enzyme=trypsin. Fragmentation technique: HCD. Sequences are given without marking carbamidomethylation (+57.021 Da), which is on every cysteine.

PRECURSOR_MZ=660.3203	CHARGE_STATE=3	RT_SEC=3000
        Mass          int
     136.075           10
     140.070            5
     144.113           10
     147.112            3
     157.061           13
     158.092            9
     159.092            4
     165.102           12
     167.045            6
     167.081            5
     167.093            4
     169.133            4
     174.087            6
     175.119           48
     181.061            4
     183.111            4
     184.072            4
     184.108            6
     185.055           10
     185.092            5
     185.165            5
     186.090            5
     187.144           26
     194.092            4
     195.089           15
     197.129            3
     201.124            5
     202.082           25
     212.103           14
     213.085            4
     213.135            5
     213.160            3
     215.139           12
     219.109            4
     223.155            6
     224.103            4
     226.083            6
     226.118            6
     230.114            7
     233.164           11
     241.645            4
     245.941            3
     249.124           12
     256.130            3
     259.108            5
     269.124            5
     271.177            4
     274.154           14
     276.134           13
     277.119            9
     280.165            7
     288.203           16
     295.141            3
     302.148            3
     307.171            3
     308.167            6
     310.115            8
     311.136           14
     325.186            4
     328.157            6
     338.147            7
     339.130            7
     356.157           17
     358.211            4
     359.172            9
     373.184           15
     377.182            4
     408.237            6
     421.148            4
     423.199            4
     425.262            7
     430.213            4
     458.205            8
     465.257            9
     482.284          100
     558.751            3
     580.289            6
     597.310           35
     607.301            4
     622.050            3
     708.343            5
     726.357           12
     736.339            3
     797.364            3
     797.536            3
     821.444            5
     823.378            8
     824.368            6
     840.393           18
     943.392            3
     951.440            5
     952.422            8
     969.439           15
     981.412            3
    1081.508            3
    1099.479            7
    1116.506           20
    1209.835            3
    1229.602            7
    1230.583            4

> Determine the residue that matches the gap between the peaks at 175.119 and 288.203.
The peaks are 113.084 apart, matching leucine or isoleucine (L/I) with residue mass 113.084.

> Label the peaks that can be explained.
175.119: y1, 288.203: y2, 425.262: y3, 213.135: y3^2, 482.284: y4, 241.645: y4^2, 597.310: y5, 726.357: y6, 840.393: y7, 969.439: y8, 202.082: b2, 158.092: y1-17, 271.177: y2-17, 408.237: y3-17, 465.257: y4-17, 580.289: y5-17, 708.343: y6-18, 184.072: b2-18, 185.055: b2-17, 359.172: b6-17^2, 174.087: a2, 167.093: internal-GH-28, 187.144: internal-TL-28, 195.089: internal-GH, 197.129: internal-TL-18, 212.103: internal-QT-18, 215.139: internal-TL, 230.114: internal-QT, 276.134: internal-FQ, 310.115: internal-N[+0.9840]GH, 377.182: internal-FQT, 423.199: internal-N[+0.9840]GHI, 136.075: Imm-Y

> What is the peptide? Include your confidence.
- SNRFQTLYENEN[+0.9840]GHIR (confidence 99%)

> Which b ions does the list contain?
b2.

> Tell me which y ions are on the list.
y1, y2, y3, y4, y5, y6, y7 and y8.

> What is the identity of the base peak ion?
m/z 482.284 is labelled y4, which refers to the last 4 residues (GHIR), charge 1+.